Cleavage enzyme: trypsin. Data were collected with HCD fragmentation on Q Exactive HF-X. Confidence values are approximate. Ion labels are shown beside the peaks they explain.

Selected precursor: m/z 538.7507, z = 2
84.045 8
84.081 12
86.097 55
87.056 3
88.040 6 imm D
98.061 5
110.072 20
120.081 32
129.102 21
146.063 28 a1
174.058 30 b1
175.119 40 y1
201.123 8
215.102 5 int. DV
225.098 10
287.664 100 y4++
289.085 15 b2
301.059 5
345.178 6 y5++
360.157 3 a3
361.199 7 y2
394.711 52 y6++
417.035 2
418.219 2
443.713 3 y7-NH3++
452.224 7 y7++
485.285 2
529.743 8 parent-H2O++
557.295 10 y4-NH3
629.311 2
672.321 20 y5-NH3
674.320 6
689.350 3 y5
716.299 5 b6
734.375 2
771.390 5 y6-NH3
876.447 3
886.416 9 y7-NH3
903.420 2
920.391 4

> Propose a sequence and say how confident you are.
(ac)-MDVDGRWR
Probability: 0.99

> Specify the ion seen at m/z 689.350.
The ion y5 accounts for m/z 689.350: the last 5 residues (DGRWR), charge 1+.

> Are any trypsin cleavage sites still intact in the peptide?
Count: 1. Location: after R6.

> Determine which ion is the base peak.
The peak at m/z 287.664 comes from y4++, that is, the last 4 residues (GRWR), charge 2+.